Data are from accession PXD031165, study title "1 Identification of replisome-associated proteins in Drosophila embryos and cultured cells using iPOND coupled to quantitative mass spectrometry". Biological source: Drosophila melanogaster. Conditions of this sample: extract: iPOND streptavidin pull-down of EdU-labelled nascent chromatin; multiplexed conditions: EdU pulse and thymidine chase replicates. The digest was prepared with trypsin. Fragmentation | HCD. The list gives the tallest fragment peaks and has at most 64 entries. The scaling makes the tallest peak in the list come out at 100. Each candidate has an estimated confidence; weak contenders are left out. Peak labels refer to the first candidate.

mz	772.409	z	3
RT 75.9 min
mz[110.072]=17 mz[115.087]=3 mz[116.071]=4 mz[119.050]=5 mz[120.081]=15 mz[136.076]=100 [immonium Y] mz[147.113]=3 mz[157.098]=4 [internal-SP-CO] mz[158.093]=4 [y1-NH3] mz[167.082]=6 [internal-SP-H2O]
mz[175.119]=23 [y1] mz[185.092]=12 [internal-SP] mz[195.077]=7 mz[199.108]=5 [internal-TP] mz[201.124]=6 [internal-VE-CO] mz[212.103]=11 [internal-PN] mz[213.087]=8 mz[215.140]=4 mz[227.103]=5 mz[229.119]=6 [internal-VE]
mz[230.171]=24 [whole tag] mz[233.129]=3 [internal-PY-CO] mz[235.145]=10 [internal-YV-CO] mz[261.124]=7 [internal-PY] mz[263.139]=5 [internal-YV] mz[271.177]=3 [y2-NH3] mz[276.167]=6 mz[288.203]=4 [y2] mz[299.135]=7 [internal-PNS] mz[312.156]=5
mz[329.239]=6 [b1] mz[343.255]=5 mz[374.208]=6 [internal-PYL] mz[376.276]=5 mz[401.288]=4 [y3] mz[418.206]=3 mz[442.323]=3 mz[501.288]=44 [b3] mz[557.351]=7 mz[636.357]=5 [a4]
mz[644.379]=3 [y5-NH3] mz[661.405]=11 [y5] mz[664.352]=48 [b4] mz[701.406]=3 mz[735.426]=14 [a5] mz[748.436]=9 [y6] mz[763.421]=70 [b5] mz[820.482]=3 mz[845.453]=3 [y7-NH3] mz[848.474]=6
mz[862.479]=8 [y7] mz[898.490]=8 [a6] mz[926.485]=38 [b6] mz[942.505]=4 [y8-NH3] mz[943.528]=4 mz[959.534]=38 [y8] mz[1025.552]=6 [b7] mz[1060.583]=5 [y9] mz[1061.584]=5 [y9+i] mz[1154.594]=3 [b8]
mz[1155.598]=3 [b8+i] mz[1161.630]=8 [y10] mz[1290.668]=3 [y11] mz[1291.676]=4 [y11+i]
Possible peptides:
  [TMT6plex]-VGDYVYVETTPNSPYLIR (prob. 99%)
Mods: a TMT 6/10/11-plex tag on the N-terminus | Molecular formula: C104[13C]4H164N23[15N]O32 | Bonds covered: 15 of 17 | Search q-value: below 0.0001 | Protein match: Metastasis-associated protein MTA3 (MTA1-like, A0A0B4KG70) | Position in protein: 8-25 | Organism: Drosophila melanogaster | Precursor neutral mass: 2314.205 Da | Order taken from the database: G2-D3, P14-Y15